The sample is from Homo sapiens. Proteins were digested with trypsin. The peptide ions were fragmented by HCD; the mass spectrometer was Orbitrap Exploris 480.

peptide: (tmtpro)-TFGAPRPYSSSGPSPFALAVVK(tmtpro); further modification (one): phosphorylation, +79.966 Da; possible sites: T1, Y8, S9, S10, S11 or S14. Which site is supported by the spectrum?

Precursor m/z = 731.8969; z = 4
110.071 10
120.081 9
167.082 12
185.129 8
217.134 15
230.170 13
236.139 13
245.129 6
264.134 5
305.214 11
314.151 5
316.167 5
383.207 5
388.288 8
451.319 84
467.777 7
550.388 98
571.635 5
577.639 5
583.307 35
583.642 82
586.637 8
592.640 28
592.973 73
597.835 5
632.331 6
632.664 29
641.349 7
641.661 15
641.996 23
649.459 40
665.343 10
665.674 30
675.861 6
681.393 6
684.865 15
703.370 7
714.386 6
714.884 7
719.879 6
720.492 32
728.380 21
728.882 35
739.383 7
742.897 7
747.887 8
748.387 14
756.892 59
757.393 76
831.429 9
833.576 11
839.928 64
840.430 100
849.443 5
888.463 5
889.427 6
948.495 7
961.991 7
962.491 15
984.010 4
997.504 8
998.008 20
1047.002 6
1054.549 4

The modification is assigned to S14: (tmtpro)-TFGAPRPYSSSGPS(ph)PFALAVVK(tmtpro). The evidence from b11++ at 728.380 and b12++ at 756.892 fits S14 and not S11. b10++ at 684.865, b11++ at 728.380 and b12++ at 756.892 will fit S14 but will not fit S10. Looking at b10++ at 684.865, b11++ at 728.380 and b12++ at 756.892, the match is with S14, not with S9.

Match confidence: 98%
Identified fragments: 120.08 = F immonium; 185.13 = int. AL; 217.13 = int. PF-CO; 245.13 = int. PF; 305.21 = tag ion; 316.17 = int. PFA; 451.32 = y1; 467.78 = b6++; 550.39 = y2; 597.84 = b8++; 641.35 = b9++; 649.46 = y3; 675.86 = b10-H2O++; 681.39 = b4; 684.87 = b10++; 720.49 = y4; 728.38 = b11++; 728.88 = b11++ iso1; 747.89 = b12-H2O++; 748.39 = b12-NH3++; 756.89 = b12++; 757.39 = b12++ iso1; 833.58 = y5; 839.93 = b14-H3PO4++; 840.43 = y21+++; 888.46 = b15-H3PO4++; 961.99 = b16-H3PO4++; 962.49 = b16-H3PO4++ iso1; 997.50 = b17-H3PO4++